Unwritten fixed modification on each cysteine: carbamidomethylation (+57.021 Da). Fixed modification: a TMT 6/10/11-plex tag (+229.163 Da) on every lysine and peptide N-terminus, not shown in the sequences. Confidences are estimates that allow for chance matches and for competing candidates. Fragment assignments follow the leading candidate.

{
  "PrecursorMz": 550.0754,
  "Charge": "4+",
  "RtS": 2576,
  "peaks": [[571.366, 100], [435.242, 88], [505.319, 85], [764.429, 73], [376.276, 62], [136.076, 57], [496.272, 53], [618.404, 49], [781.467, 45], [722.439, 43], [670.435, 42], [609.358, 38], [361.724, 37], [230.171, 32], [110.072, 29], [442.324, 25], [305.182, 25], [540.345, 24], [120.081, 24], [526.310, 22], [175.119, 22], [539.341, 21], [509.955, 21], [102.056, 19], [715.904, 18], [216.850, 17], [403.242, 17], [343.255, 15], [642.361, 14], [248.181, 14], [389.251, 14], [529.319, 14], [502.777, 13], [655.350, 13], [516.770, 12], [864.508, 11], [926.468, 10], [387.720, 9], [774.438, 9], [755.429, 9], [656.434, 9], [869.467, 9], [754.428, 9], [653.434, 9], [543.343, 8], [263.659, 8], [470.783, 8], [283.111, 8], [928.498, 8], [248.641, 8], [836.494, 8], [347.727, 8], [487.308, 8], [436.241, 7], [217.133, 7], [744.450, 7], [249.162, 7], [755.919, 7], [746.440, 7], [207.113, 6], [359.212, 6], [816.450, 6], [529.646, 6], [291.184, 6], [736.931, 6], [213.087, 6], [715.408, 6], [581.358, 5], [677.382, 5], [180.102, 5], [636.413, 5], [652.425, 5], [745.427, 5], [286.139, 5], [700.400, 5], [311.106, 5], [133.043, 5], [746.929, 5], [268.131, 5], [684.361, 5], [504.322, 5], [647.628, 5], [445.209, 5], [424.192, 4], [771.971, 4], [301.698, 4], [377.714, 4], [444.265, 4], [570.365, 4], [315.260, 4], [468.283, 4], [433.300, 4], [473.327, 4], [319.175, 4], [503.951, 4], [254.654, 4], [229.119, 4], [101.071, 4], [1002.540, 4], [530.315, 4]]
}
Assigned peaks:
imm. E	102.056
imm. H	110.072
imm. F	120.081
y1	175.119
whole tag	230.171
y4-H2O++	254.654
y4++	263.659
a1	315.260
y5-H2O++	319.175
b1	343.255
y6++	377.714
y3	389.251
b2	442.324
y11+++	509.955
y4	526.310
KGD internal	530.315
b3	571.366
b7++	636.413
y9++	642.361
b4-H2O	652.425
y5	655.350
b4	670.435
FKGD internal	677.382
y10++	715.904
b9++	722.439
y6	754.428
y11-H2O++	755.429
y11-NH3++	755.919
y11++	764.429
b10++	771.971
PFKGD internal	774.438
b11++	836.494
y8	926.468
Top hit: IVEVPFKGDVEHTIR 99%
Elemental formula: C95[13C]8H167N23[15N]2O27; Theoretical neutral mass: 2196.2672 Da; Precursor mass error: +2.4 ppm; Bonds covered: 12 of 14; Organism: Rattus norvegicus; Observed mass: 2196.272 Da; Order taken from the database: G8-D9, T13-I14
Looks chimeric with: EHLLM[+15.9949]YLEK (3+), giving y1 376.276, b2 496.272, y2 505.319, b3 609.358, y3 618.404, y4 781.467, y5 928.498

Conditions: The sample was obtained from Rattus norvegicus. The sample: material: adenohypophysis; multiplexed conditions: negative control and GnRH (gonadorelin) treated. Protease for the digest: trypsin. Instrument: Q Exactive HF (fragmentation by HCD).